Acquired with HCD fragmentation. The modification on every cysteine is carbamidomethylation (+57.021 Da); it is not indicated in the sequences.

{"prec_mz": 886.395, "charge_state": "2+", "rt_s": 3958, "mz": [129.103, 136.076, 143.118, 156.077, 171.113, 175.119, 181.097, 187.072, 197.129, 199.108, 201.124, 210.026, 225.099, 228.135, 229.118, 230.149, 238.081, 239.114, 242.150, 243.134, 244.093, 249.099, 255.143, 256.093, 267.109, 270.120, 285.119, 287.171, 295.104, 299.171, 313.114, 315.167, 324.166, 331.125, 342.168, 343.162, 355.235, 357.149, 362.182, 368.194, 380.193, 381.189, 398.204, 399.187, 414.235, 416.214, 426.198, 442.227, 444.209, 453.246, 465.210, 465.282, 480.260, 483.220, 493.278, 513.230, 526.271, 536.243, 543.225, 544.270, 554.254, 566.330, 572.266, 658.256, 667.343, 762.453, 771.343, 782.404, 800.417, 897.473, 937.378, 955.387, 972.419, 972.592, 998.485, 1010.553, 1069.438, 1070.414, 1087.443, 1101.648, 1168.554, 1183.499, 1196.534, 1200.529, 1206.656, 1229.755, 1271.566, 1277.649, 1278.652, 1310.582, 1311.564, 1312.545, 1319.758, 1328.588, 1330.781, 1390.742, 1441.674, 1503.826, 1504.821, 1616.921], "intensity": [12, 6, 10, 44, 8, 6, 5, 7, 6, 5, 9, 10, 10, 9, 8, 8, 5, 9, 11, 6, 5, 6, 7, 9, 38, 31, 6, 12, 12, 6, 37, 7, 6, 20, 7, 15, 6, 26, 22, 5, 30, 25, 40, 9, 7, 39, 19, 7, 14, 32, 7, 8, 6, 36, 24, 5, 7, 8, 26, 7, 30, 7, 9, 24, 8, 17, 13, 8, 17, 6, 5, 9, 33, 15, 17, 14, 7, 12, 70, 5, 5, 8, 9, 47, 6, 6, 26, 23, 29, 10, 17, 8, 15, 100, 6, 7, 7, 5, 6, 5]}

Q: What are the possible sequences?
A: EGSGIGAIDSNLDWSHN
Confidence in the match: 99%

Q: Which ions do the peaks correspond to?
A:
ion	m/z
int(GI-CO)	143.118
int(GI)	171.113
b2	187.072
int(ID-CO)	201.124
int(SH)	225.099
int(NL)	228.135
int(ID)	229.118
int(IGA)	242.150
b3-H2O	256.093
y2	270.120
int(GIGA)	299.171
b4-H2O	313.114
int(SNL)	315.167
b4	331.125
int(NLD)	343.162
int(IGAI)	355.235
y3	357.149
a5	416.214
b5-H2O	426.198
b5	444.209
b6-H2O	483.220
a7	544.270
b7-H2O	554.254
b7	572.266
y5	658.256
b8-H2O	667.343
y6	771.343
y8-NH3	955.387
y8	972.419
y9-H2O	1069.438
y9-NH3	1070.414
y9	1087.443
y10-NH3	1183.499
y10	1200.529
y11	1271.566
y12-H2O	1310.582
y12-NH3	1311.564
y12	1328.588
y13	1441.674

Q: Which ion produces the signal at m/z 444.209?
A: m/z 444.209 represents b5, namely the first 5 residues (EGSGI), charge 1+.

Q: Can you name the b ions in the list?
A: b2, b4, b5 and b7.

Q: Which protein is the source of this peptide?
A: Citrate synthase, mitochondrial (CS, O75390), residues 223 to 239.